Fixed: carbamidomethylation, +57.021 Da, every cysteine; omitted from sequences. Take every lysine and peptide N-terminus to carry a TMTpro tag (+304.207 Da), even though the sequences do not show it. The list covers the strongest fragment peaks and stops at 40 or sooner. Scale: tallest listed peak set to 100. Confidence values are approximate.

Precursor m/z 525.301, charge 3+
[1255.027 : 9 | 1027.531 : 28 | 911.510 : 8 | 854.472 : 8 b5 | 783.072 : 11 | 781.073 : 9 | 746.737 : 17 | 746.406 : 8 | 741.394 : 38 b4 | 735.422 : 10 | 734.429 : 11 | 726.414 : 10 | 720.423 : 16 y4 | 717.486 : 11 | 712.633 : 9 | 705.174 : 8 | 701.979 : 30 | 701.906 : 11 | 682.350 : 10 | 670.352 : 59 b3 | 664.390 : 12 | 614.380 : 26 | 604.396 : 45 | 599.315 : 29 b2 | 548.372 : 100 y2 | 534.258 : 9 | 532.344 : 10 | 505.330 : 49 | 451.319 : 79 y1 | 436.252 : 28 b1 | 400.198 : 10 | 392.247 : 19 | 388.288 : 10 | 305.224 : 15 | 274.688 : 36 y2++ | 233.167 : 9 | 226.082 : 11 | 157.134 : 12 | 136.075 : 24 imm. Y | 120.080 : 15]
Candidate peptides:
* MYAALGDPK	secure
Chemical formula: C59[13C]14H118N12[15N]4O19S
Explained intensity: 48%
Organism: Homo sapiens
Residues the ladder does not order: G6-D7

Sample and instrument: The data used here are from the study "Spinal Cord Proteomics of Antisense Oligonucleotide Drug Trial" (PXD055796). The analysed material came from Homo sapiens. Recorded for this sample: run type: fraction series; material: spinal cord tissue; extract: high-pH reversed-phase peptide fraction; fraction: 06. Proteins were subjected to digestion with trypsin. Peptides were fragmented with HCD and the spectra were recorded on Orbitrap Astral.